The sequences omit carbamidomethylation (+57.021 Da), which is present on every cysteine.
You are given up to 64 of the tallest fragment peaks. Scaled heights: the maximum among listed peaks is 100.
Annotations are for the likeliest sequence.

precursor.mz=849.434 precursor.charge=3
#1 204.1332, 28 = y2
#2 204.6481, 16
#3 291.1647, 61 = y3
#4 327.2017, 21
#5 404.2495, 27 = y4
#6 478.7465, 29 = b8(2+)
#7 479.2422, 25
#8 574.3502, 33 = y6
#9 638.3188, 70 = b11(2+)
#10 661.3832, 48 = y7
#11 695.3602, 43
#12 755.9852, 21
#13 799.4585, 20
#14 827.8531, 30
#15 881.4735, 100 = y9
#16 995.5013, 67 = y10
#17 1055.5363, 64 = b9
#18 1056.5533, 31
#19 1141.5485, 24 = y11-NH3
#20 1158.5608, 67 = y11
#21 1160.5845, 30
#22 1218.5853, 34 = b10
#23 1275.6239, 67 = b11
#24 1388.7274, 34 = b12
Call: KAIYHDVEVYGIYNGYSGLISGK
Match probability: 0.99
Chemical formula: C118H176N28O35; Explained intensity: 76%; Bond coverage: 12 of 22; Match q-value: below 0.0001; Residues whose order the peaks leave open: K1-E8, G15-Y16, G18-L19, G22-K23

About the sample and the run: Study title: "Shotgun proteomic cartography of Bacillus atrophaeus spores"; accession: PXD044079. The sample analysed here came from Bacillus atrophaeus ATCC 9372. Conditions of this sample: strain: ATCC 9372; material: spores; extract: SDS-PAGE single band, trypsin digest. The proteins underwent trypsin digestion. MS instrument: Q Exactive HF.